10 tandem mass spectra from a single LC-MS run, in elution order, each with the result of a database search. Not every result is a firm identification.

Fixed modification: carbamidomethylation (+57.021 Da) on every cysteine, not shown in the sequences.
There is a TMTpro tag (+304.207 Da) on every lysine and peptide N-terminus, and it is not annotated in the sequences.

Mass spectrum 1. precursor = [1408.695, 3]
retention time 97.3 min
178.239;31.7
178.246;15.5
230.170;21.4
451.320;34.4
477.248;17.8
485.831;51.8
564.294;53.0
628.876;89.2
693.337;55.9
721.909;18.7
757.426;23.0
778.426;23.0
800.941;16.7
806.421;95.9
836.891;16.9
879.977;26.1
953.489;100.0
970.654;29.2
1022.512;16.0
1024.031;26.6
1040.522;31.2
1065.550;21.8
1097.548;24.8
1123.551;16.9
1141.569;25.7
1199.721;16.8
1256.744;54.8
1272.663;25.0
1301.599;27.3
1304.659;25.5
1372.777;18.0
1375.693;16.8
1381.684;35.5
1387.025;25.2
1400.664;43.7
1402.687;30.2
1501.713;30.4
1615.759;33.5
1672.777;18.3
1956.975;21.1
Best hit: GSDELFSTCVTNGPFIM(+15.99)SSNSASAAN(+0.98)GNDSKK picked at isotope +1, very likely, 90%
Backbone bonds with an ion: 21 of 31; From protein: Polypyrimidine tract-binding protein 1 (PTBP1, P26599); Protein's organism: Homo sapiens; Measured neutral mass: 4223.063 Da (M+1 peak)
Identified fragments: y1 +K at 451.320, y3 +SK at 970.654, y3 2+ at 485.831, y5 +ND at 1199.721, y6 +G at 1256.744, y6 2+ at 628.876, y8 2+ +AN(+0.98) at 721.909, y9 2+ +A at 757.426, y10 2+ +S at 800.941, y12 2+ +SA at 879.977, y15 2+ +SSN at 1024.031, y16 2+ +M(+15.99) at 1097.548, y20 2+ at 1304.659, b3 +GSD at 564.294, b4 +E at 693.337, b5 +L at 806.421, b6 +F at 953.489, b7 +S at 1040.522, b8 +T at 1141.569, b9 +C at 1301.599, b10 +V at 1400.664, b11 +T at 1501.713, b12 +N at 1615.759, b13 +G at 1672.777, y16-CH4SO 2+ at 1065.550, y20-CH4SO 2+ at 1272.663, b7-H2O at 1022.512, b8-H2O at 1123.551, a5 at 778.426, parent-CH4SO 3+ at 1387.025, parent-NH3 3+ at 1402.687

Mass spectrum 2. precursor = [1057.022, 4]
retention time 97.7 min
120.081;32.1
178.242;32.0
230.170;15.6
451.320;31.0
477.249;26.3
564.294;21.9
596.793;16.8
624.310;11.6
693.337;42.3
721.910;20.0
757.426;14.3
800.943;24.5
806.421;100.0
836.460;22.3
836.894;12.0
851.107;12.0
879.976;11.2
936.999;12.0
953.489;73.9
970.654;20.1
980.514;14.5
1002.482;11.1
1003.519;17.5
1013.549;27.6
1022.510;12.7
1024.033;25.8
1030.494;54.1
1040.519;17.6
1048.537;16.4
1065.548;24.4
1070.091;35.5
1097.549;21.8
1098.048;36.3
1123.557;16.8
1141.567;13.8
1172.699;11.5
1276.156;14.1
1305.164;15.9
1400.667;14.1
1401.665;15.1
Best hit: GSDELFSTCVTNGPFIM(+15.99)SSNSASAAN(+0.98)GNDSKK picked at isotope +2, likely, 70%; or GSDELFSTCVTNGPFIM(+15.99)SSNSASAANGN(+0.98)DSKK picked at isotope +2, long shot, 15%
From protein: Polypyrimidine tract-binding protein 1 (PTBP1, P26599); Protein's organism: Homo sapiens; Measured neutral mass: 4224.059 Da (M+2 peak)
Identified fragments for the leading candidate: y1 +K at 451.320, y3 +SK at 970.654, y8 2+ at 721.910, y9 2+ +A at 757.426, y10 2+ +S at 800.943, y11 2+ +A at 836.460, y12 2+ +S at 879.976, y13 2+ +N at 936.999, y14 2+ +S at 980.514, y15 2+ +S at 1024.033, y16 2+ +M(+15.99) at 1097.549, y19 2+ +PFI at 1276.156, y19 3+ at 851.107, b3 +GSD at 564.294, b4 +E at 693.337, b5 +L at 806.421, b6 +F at 953.489, b7 +S at 1040.519, b8 +T at 1141.567, b10 +CV at 1400.667, y16-CH4SO 2+ at 1065.548, b7-H2O at 1022.510, b8-H2O at 1123.557, imm F at 120.081, y16 2+ isotope at 1098.048, b10 isotope at 1401.665

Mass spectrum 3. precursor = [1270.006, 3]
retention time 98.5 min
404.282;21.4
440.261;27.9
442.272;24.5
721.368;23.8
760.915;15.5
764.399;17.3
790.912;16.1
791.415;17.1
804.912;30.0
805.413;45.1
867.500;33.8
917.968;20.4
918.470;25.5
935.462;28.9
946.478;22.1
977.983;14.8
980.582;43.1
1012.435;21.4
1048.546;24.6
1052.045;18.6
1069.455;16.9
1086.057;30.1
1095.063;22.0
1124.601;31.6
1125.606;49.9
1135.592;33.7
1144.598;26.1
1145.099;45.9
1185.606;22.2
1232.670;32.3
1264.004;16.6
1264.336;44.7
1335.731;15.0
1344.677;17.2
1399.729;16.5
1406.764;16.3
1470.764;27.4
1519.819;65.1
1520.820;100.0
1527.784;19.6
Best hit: VSGEEELHTGPPAPQGPLSVPQGLPTQSLASPPAR picked at isotope +2, long shot, 35%; or VSGEEELHTGPPAPQ(+0.98)GPLSVPQGLPTQSLASPPAR picked at isotope +1, long shot, 20%
The extra dalton could be deamidation or an isotope peak.
Measured neutral mass: 3806.996 Da (M+2 peak)
Identified fragments for the leading candidate: y4 at 440.261, y11 at 1124.601, y15 at 1519.819, b1 +V at 404.282, b6 at 935.462, b7 +L at 1048.546, b8 +H at 1185.606, b13 2+ at 804.912, b19-NH3 2+ at 1086.057, b20-NH3 2+ at 1135.592, b13 2+ isotope at 805.413, y11 isotope at 1125.606, y15 isotope at 1520.820

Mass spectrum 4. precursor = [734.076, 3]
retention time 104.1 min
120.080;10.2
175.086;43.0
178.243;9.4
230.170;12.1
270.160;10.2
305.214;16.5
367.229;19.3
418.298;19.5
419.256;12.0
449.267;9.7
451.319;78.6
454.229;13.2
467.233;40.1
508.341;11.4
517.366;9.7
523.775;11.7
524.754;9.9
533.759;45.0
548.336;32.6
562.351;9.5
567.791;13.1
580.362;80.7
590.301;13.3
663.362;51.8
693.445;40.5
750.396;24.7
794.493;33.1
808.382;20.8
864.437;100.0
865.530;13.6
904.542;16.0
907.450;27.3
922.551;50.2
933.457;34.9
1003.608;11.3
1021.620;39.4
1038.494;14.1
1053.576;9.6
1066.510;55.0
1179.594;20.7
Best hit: GSVDSNW(+15.99)IVGATLEK, very likely, 90%
Backbone bonds with an ion: 13 of 14; From protein: Mitochondrial import receptor subunit TOM40 homolog (TOMM40, O96008); Protein's organism: Homo sapiens; Measured neutral mass: 2199.206 Da
Identified fragments: y1 +K at 451.319, y2 +E at 580.362, y3 +L at 693.445, y4 +T at 794.493, y5 +A at 865.530, y6 +G at 922.551, y7 +V at 1021.620, b2 +GS at 449.267, b3 +V at 548.336, b4 +D at 663.362, b5 +S at 750.396, b6 +N at 864.437, b7 +W(+15.99) at 1066.510, b8 +I at 1179.594, y2-H2O at 562.351, y6-H2O at 904.542, y7-H2O at 1003.608, whole tag at 305.214

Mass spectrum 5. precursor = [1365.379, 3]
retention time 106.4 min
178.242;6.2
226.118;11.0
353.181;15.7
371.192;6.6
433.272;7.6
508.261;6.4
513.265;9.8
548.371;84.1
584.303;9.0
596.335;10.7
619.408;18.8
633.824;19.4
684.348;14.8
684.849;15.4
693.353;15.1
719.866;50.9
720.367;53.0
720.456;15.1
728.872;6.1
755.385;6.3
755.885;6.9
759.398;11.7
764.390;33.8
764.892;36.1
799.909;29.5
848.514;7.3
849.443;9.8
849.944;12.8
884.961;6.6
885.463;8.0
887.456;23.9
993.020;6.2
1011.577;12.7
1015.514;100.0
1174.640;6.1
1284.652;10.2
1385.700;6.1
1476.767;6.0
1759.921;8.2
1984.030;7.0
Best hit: QYYQQPTATAAAVAAAAQPQPSVAETYYQTAPK picked at isotope +1, very likely, 90%
Backbone bonds with an ion: 14 of 32; From protein: Zinc finger RNA-binding protein (ZFR, Q96KR1); Protein's organism: Homo sapiens; Measured neutral mass: 4093.115 Da (M+1 peak)
Identified fragments: y2 +PK at 548.371, y3 +A at 619.408, y4 +T at 720.456, y5 +Q at 848.514, y6 +Y at 1011.577, y7 +Y at 1174.640, y15 at 1984.030, b1 +Q at 433.272, b2 +Y at 596.335, b3 +Y at 759.398, b4 +Q at 887.456, b5 +Q at 1015.514, b8 +PTA at 1284.652, b9 +T at 1385.700, int. QP at 226.118, int. PTAT at 371.192, int. PTATAA at 513.265

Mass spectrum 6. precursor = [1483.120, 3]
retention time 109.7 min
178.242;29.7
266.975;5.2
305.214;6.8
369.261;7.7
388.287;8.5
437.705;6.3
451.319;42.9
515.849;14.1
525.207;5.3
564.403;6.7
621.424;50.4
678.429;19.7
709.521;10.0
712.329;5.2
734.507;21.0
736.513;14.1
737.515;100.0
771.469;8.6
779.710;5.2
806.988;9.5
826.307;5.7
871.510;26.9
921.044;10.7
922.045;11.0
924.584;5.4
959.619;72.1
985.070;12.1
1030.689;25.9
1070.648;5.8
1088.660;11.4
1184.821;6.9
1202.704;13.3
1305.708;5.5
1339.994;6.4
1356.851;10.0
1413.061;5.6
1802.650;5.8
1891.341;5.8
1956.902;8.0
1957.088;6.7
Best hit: KPPVPLDWAEVQSQGEETNASDQQNEPQLGLK picked at isotope +2, very likely, 90%
Backbone bonds with an ion: 15 of 31; From protein: SUMO-activating enzyme subunit 2 (UBA2, Q9UBT2); Protein's organism: Homo sapiens; Measured neutral mass: 4446.338 Da (M+2 peak)
Identified fragments: y1 +K at 451.319, y2 +L at 564.403, y3 +G at 621.424, y4 +L at 734.507, y6 +PQ at 959.619, y7 +E at 1088.660, y8 +N at 1202.704, b1 +K at 737.515, b1 2+ at 369.261, b4 +PPV at 1030.689, b4 2+ at 515.849, b7 2+ +PLD at 678.429, b8 2+ +W at 771.469, b9 2+ +A at 806.988, b10 2+ +E at 871.510, b11 2+ +V at 921.044, b12 2+ +Q at 985.070, y7-H2O at 1070.648, a1 at 709.521, int. PLDWAE at 712.329, whole tag at 305.214

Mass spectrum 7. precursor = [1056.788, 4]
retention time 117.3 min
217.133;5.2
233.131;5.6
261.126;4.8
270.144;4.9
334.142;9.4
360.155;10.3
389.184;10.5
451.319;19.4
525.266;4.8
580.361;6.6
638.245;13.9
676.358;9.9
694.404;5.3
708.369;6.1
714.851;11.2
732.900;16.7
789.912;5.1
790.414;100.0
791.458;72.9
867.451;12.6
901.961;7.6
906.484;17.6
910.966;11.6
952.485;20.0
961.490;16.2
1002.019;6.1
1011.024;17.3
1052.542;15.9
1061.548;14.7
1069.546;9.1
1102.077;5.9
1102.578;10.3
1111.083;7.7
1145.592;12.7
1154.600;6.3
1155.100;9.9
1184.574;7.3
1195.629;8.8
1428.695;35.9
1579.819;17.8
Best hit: YCVRPNSGIIDPGSTVTVSVM(+15.99)LQPFDYDPNEK picked at isotope +1, near certain, 99%
Backbone bonds with an ion: 18 of 31; From protein: Vesicle-associated membrane protein-associated protein A (VAPA, Q9P0L0); Protein's organism: Homo sapiens; Measured neutral mass: 4223.123 Da (M+1 peak)
Identified fragments: y1 +K at 451.319, y2 +E at 580.361, y3 +N at 694.404, y4 +P at 791.458, y5 +D at 906.484, y6 +Y at 1069.546, y7 +D at 1184.574, y9 +PF at 1428.695, y9 2+ at 714.851, b9 2+ at 676.358, b10 2+ +I at 732.900, b11 +D at 1579.819, b11 2+ at 790.414, b13 2+ +PG at 867.451, b14 2+ +S at 910.966, b15 2+ +T at 961.490, b16 2+ +V at 1011.024, b17 2+ +T at 1061.548, b18 2+ +V at 1111.083, b19 2+ +S at 1154.600, b14-H2O 2+ at 901.961, b15-H2O 2+ at 952.485, b16-H2O 2+ at 1002.019, b18-H2O 2+ at 1102.077, b18-NH3 2+ at 1102.578, b19-H2O 2+ at 1145.592, b20-NH3 2+ at 1195.629, int. M(+15.99)L-CO at 233.131, int. M(+15.99)L at 261.126, int. SVM(+15.99) at 334.142, int. PFD at 360.155, int. M(+15.99)LQ at 389.184, int. PFDYD at 638.245, b19 2+ isotope at 1155.100

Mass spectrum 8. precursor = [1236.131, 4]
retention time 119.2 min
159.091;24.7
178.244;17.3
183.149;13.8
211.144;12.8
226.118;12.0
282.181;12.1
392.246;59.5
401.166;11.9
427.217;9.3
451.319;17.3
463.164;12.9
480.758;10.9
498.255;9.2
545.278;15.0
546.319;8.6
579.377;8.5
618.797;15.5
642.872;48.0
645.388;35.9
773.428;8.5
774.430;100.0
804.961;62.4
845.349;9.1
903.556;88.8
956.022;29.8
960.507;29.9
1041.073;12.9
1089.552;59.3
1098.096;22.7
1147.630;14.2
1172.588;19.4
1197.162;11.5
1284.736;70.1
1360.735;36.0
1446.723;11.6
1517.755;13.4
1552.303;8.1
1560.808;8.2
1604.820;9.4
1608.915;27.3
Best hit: SPGVEWEM(+15.99)PLATDSPTSDPTEVVNGISSQPQVPFHPNLQK picked at isotope +1, near certain, 99%
Backbone bonds with an ion: 20 of 39; From protein: Dynamin-binding protein (DNMBP, Q6XZF7); Protein's organism: Homo sapiens; Measured neutral mass: 4940.495 Da (M+1 peak)
Identified fragments: y1 +K at 451.319, y2 +Q at 579.377, y5 +PNL at 903.556, y8 +PFH at 1284.736, y8 2+ at 642.872, y11 +PQV at 1608.915, y11 2+ at 804.961, y14 2+ +SSQ at 956.022, y16 2+ +GI at 1041.073, y17 2+ +N at 1098.096, y18 2+ +V at 1147.630, y19 2+ +V at 1197.162, y22 2+ +PTE at 1360.735, y26 2+ at 1560.808, b1 +S at 392.246, b3 +PG at 546.319, b4 +V at 645.388, b5 +E at 774.430, b6 +W at 960.507, b7 +E at 1089.552, b10 +M(+15.99)PL at 1446.723, b11 +A at 1517.755, y26-NH3 2+ at 1552.303, b8-CH4SO at 1172.588, int. PL-CO at 183.149, int. PL at 211.144, int. QP at 226.118, int. PLA at 282.181, int. TDSP at 401.166, int. PTEV at 427.217, int. WEM(+15.99) at 463.164, int. PLATD at 498.255, imm W at 159.091

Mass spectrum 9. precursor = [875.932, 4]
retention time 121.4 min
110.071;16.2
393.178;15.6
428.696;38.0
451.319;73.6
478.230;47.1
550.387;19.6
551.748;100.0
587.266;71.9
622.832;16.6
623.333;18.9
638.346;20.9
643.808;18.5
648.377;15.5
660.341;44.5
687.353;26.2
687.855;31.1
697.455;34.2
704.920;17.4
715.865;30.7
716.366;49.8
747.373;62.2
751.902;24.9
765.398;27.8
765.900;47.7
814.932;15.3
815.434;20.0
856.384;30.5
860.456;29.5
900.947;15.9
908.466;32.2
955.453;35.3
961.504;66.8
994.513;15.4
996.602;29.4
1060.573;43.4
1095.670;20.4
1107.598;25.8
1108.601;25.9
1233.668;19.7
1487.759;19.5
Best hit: M(+31.99)GMEAVM(+15.99)ALLEATPDTPACVVTLSGNQSVR, long shot, 25%; or MGM(+31.99)EAVM(+15.99)ALLEATPDTPACVVTLSGNQSVR, long shot, 10%
The peaks do not settle the modification site.
Measured neutral mass: 3499.699 Da
Identified fragments for the leading candidate: y6 at 660.341, y7 +S at 747.373, y8 +L at 860.456, y9 +T at 961.504, y10 +V at 1060.573, y14 at 1487.759, y17 2+ +PDT at 900.947, b5 at 856.384, b6 +V at 955.453

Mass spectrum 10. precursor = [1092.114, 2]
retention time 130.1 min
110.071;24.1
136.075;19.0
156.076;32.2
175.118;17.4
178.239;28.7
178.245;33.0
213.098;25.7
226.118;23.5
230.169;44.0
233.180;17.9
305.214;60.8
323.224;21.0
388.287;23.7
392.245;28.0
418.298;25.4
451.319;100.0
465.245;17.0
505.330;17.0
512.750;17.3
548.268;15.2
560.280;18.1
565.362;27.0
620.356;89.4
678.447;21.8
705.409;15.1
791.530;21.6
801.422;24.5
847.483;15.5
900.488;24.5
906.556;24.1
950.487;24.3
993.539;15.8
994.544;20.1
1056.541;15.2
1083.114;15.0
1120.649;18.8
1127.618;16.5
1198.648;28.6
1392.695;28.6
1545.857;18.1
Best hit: SLDW(+15.99)QIDVDLLNK, likely, 75%
Measured neutral mass: 2182.213 Da
Identified fragments: y1 +K at 451.319, y2 +N at 565.362, y3 +L at 678.447, y4 +L at 791.530, y5 +D at 906.556, y7 +DV at 1120.649, b1 +S at 392.245, b2 +L at 505.330, b3 +D at 620.356, b5 +W(+15.99)Q at 950.487, b9 at 1392.695, y10-H2O at 1545.857, parent-H2O 2+ at 1083.114, whole tag at 305.214

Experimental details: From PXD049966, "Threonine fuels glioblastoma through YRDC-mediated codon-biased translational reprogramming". The origin of the sample is Homo sapiens. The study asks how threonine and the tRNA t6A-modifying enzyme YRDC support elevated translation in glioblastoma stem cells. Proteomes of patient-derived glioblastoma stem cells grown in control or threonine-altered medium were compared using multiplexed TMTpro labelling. Experimental condition: strain: GSC456; material: glioblastoma stem cells; health: glioblastoma; fraction: 04. Protease used: trypsin. Acquisition details: instrument Orbitrap Fusion Lumos, fragmentation HCD.